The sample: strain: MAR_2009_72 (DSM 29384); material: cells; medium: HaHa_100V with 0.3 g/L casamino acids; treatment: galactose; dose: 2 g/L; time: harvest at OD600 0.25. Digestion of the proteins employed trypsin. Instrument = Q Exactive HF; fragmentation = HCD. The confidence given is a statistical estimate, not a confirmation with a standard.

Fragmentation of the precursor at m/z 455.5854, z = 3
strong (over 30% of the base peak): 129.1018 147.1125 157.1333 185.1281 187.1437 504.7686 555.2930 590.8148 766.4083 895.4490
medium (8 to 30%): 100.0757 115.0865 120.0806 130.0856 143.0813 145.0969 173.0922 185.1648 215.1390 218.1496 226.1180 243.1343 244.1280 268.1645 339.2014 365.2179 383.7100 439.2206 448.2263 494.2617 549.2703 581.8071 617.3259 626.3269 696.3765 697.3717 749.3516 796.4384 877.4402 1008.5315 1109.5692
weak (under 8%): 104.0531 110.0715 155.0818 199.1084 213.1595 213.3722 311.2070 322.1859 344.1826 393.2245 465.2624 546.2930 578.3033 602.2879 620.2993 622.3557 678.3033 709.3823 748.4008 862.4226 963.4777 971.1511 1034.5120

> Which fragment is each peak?
115.09 int. AA-CO | 120.08 immonium F | 129.10 y1-H2O | 130.09 y1-NH3 | 143.08 int. AA | 145.10 int. AT-CO | 147.11 y1 | 155.08 int. AT-H2O | 157.13 a2 | 173.09 int. AT | 185.13 b2 | 187.14 int. TL-CO | 215.14 int. TL | 218.15 y2 | 226.12 int. AAT-H2O | 243.13 int. LE | 244.13 int. AAT | 339.20 b4-H2O | 344.18 int. TLE | 365.22 y3 | 383.71 y7(2+) | 439.22 y8-H2O(2+) | 448.23 y8(2+) | 494.26 y4 | 504.77 y9(2+) | 546.29 y10-H2O(2+) | 555.29 y10(2+) | 581.81 y11-H2O(2+) | 590.81 y11(2+) | 617.33 y12-H2O(2+) | 622.36 y5 | 626.33 y12(2+) | 709.38 y6 | 748.40 y7-H2O | 766.41 y7 | 877.44 y8-H2O | 895.45 y8 | 1008.53 y9 | 1109.57 y10

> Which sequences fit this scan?
LAATLEGSKEFAK (99%)

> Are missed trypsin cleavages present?
The sequence shows 1: after K9.

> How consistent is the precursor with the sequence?
Theory gives m/z 455.5855; the error is then -0.3 ppm.

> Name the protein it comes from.
Phosphoribosylamine--glycine ligase (purD, A0ABY0UX63, Maribacter dokdonensis), residues 99 to 111.